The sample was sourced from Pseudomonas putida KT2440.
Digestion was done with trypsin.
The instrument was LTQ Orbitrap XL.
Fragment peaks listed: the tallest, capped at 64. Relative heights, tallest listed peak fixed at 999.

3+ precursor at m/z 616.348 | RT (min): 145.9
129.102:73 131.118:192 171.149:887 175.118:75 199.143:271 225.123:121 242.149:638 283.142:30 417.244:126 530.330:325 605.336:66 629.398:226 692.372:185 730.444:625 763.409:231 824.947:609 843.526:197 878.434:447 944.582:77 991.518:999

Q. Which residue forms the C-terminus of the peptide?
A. The residue is arginine (R).

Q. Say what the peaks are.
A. 175.118 [y1 +R]; 417.244 [y3 +IE]; 530.330 [y4 +L]; 629.398 [y5 +V]; 730.444 [y6 +T]; 843.526 [y7 +I]; 944.582 [y8 +T]; 824.947 [y14²⁺]; 199.143 [b2 +VV]; 171.149 [a2]

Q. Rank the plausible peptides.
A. {"VVSDKMDKTITVLIER": 0.99}

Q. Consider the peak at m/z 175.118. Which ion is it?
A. The identity of the m/z 175.118 peak is y1: the last residue (R), charge 1+.

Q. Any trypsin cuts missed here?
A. Yes, 2; the enzyme did not cut after K5 and K8.

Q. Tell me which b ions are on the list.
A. b2.

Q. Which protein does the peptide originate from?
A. Small ribosomal subunit protein uS17 (rpsQ, Q88QM6), residues 15 to 30.